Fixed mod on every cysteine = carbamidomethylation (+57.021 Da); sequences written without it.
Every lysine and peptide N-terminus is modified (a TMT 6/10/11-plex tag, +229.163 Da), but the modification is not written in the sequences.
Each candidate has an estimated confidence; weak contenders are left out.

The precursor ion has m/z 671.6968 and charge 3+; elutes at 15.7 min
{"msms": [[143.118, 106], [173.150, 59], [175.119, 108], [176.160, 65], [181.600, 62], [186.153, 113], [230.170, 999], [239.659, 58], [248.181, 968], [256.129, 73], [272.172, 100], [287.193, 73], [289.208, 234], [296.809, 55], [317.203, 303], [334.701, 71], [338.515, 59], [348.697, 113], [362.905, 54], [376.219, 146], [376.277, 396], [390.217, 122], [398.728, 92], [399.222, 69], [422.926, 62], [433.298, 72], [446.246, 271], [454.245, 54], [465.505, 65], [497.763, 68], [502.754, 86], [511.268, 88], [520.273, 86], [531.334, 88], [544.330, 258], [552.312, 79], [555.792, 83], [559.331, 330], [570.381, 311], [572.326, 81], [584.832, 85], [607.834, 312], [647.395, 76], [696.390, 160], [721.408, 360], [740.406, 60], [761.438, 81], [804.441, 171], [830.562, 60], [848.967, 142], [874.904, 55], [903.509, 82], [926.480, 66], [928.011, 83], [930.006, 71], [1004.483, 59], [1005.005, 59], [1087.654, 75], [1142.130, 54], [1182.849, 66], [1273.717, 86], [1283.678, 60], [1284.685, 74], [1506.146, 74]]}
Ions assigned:
y1 +K 376.277
y5 804.441
y6 +V 903.509
b1 +S 317.203
b2 +E 446.246
b3 +L 559.331
b4 +H 696.390
b4++ 348.697
b5++ +T 399.222
b7++ +QN 520.273
b8++ +A 555.792
b5-H2O++ 390.217
b6-H2O++ 454.245
b7-H2O++ 511.268
a1 289.208
a3 531.334
cleaved tag 230.170
Candidate peptides: {"SELHTQNAVGENQK": "high"}
Modifications: only the fixed ones
Formula: C79[13C]8H143N23[15N]2O29
Calculated mass: 2012.0693 Da
Backbone bonds with an ion: 9 of 13
Source protein: Contactin associated protein 4 (Predicted) (Cntnap4, A6IZC7)
Location: 1293-1306
Taxon: Rattus norvegicus
Precursor neutral mass: 2012.069 Da

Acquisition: Source organism: Rattus norvegicus. The sample: material: whole brain. Proteolysis: trypsin. Acquisition: HCD on Orbitrap Fusion.